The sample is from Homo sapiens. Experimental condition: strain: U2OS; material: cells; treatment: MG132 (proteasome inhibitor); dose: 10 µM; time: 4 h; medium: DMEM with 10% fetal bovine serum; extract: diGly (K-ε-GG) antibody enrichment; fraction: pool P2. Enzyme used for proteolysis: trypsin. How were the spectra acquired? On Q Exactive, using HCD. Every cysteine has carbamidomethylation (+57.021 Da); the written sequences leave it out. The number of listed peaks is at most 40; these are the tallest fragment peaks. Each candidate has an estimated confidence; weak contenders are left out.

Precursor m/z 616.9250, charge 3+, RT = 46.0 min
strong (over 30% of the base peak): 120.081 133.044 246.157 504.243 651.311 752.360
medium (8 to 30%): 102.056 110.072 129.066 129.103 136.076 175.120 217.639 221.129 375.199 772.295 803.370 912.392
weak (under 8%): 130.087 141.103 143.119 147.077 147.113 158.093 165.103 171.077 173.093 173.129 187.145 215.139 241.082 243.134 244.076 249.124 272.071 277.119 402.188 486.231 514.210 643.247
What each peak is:
102.06: a1
120.08: F immonium
133.04: C(cam) immonium
158.09: y1-NH3
175.12: y1
221.13: internal TF-CO
246.16: y2
249.12: internal TF
272.07: b2-H2O
277.12: internal EF
375.20: y3
486.23: y4-H2O
504.24: y4
514.21: b3-H2O
643.25: b4-H2O
651.31: y5
752.36: y6
772.30: b5-H2O
912.39: y7
Putative peptide: ECK[GG]EEFCTFEEAR
Certainty: almost certain
Modified residues: a diglycine remnant of ubiquitin on K3; Elemental formula: C76H113N21O29S2; Calculated mass: 1847.7454 Da; Precursor error: +4.2 ppm; Matched intensity: 70%; Bond coverage: 7 of 12; Protein: Transmembrane gamma-carboxyglutamic acid protein 1 (PRRG1, O14668); Residues whose order the peaks leave open: E1-F6